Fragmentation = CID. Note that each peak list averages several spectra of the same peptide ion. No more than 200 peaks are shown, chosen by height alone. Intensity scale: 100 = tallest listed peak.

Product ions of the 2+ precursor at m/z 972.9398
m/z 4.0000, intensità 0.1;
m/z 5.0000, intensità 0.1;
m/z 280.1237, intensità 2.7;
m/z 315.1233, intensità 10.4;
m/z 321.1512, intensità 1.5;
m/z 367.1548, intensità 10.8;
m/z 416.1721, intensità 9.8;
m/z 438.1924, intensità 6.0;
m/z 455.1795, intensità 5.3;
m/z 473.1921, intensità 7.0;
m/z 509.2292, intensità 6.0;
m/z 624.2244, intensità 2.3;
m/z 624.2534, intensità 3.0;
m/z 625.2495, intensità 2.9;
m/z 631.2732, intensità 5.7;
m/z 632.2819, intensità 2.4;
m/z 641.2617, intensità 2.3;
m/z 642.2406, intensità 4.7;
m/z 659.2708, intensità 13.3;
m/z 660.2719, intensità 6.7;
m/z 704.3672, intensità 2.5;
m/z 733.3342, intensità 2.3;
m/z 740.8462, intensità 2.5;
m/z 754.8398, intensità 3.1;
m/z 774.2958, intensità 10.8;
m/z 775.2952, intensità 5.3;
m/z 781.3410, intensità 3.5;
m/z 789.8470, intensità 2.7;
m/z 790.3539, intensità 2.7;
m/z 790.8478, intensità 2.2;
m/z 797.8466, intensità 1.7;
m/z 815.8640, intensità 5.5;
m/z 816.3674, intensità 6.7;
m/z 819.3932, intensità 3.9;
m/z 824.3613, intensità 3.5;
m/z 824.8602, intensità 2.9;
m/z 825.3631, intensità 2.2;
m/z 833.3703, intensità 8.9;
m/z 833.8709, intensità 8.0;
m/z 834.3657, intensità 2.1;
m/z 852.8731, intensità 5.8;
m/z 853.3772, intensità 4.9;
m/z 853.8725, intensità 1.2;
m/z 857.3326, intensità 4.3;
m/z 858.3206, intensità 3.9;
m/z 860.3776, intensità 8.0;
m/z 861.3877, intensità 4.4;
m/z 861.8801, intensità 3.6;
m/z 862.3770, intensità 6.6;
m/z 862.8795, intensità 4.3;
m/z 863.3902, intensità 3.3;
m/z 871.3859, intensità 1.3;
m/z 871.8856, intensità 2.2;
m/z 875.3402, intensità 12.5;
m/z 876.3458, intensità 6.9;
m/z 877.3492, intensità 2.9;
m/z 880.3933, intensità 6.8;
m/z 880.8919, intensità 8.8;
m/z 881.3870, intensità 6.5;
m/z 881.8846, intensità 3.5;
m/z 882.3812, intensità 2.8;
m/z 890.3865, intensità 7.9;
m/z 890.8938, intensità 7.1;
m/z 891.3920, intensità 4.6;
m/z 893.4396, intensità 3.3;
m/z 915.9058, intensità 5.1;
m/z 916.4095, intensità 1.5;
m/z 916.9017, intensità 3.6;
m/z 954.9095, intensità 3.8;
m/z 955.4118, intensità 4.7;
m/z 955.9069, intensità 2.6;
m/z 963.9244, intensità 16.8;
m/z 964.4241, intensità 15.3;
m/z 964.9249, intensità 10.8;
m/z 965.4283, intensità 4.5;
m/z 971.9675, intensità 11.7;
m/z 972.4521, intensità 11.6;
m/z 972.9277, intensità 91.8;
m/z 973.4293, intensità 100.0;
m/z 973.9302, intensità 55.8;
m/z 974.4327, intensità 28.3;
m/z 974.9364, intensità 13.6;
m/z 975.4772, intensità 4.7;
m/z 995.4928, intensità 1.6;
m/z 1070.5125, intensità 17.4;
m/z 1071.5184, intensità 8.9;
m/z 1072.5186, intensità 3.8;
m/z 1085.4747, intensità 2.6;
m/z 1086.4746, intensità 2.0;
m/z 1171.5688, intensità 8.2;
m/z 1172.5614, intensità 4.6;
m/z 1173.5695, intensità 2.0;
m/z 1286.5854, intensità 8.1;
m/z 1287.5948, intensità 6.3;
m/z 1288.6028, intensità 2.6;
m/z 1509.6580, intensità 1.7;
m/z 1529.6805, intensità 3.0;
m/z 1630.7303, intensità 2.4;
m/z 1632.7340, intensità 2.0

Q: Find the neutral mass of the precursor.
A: The calculation (m/z − 1.00728) × 2 returns 1943.865 Da.

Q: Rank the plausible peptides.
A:
* NAETGWDTPIHVDAASGGF, probability 99%

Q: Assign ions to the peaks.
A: 280.1237: y3 | 367.1548: y4 | 438.1924: y5 | 509.2292: y6 | 624.2534: y7 | 860.3776: y9 | 1070.5125: y11 | 1171.5688: y12 | 1286.5854: y13 | 1529.6805: y15 | 1630.7303: y16 | 815.8640: y16++ | 880.3933: y17++ | 915.9058: y18++ | 315.1233: b3 | 416.1721: b4 | 473.1921: b5 | 659.2708: b6 | 774.2958: b7 | 875.3402: b8 | 1085.4747: b10 | 789.8470: b15++ | 833.3703: b16++ | 890.3865: b18++ | 871.3859: y17-H2O++ | 455.1795: b5-H2O | 641.2617: b6-H2O | 642.2406: b6-NH3 | 857.3326: b8-H2O | 858.3206: b8-NH3 | 781.3410: b15-NH3++ | 824.3613: b16-H2O++ | 852.8731: b17-H2O++ | 631.2732: a6 | 963.9244: precursor-H2O++ | 972.9277: precursor++ | 632.2819: a6 isotope | 660.2719: b6 isotope | 775.2952: b7 isotope | 790.3539: b15++ isotope | 790.8478: b15++ 2nd isotope | 816.3674: y16++ isotope | 824.8602: b16-H2O++ isotope | 825.3631: b16-H2O++ 2nd isotope | 833.8709: b16++ isotope | 834.3657: b16++ 2nd isotope | 853.3772: b17-H2O++ isotope | 853.8725: b17-H2O++ 2nd isotope | 861.3877: y9 isotope | 871.8856: y17-H2O++ isotope | 876.3458: b8 isotope | 877.3492: b8 2nd isotope | 880.8919: y17++ isotope | 881.3870: y17++ 2nd isotope | 881.8846: y17++ 3rd isotope | 890.8938: b18++ isotope | 891.3920: b18++ 2nd isotope | 916.4095: y18++ isotope | 964.4241: precursor-H2O++ isotope | 964.9249: precursor-H2O++ 2nd isotope | 965.4283: precursor-H2O++ 3rd isotope | 973.4293: precursor++ isotope | 973.9302: precursor++ 2nd isotope | 974.4327: precursor++ 3rd isotope | 1071.5184: y11 isotope | 1072.5186: y11 2nd isotope | 1086.4746: b10 isotope | 1172.5614: y12 isotope | 1173.5695: y12 2nd isotope | 1287.5948: y13 isotope | 1288.6028: y13 2nd isotope

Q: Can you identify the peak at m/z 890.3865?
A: Assignment for m/z 890.3865: b18++, i.e. the first 18 residues (NAETGWDTPIHVDAASGG), charge 2+.

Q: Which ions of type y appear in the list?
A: y3, y4, y5, y6, y7, y9, y11, y12, y13, y15, y16, y17 and y18.